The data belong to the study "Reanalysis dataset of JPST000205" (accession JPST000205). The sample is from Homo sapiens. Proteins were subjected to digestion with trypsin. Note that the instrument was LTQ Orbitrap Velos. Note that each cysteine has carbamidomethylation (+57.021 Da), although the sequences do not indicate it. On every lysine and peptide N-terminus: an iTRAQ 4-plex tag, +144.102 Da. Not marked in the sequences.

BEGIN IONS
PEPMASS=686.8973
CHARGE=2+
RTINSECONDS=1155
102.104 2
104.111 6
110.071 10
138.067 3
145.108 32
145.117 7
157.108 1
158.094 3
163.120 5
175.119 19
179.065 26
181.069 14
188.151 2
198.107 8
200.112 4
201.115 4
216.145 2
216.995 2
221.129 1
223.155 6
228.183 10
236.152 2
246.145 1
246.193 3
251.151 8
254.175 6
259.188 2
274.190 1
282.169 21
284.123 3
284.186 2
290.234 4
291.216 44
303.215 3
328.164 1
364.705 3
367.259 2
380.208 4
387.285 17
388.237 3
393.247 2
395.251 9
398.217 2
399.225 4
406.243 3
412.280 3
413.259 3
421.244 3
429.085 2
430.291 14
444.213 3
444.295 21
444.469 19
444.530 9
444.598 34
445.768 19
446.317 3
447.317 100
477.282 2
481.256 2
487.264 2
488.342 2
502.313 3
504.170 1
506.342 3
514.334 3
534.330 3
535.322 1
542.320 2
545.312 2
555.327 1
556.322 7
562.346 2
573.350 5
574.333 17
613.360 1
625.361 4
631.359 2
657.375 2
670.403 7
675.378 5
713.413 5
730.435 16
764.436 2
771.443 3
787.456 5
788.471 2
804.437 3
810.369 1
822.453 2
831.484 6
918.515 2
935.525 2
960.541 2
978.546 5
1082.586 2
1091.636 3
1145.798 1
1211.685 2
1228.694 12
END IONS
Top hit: HLFTPADKR
Match confidence: 0.99
Alternative assignments: none found
PTMs: only the fixed ones
Formula: C57[13C]6H101N17[15N]2O15
Theoretical neutral mass: 1371.7867 Da
Error: -4.8 ppm
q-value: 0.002
Protein match: Exosome complex exonuclease RRP44 (DIS3, Q9Y2L1)
Protein positions: 371-379
Species: Homo sapiens
Observed mass: 1371.780 Da
Explained peaks:
  110.071 Imm-H
  145.108 cleaved tag
  157.108 y1-18
  158.094 y1-17
  175.119 y1
  254.175 a1
  282.169 b1
  284.123 internal PAD
  367.259 a2
  395.251 b2
  430.291 y2-17
  447.317 y2
  514.334 a3
  542.320 b3
  545.312 y3-17
  556.322 internal PADK
  562.346 y3
  625.361 b4-18
  713.413 y5-17
  730.435 y5
  831.484 y6
  960.541 y7-18
  978.546 y7
  1091.636 y8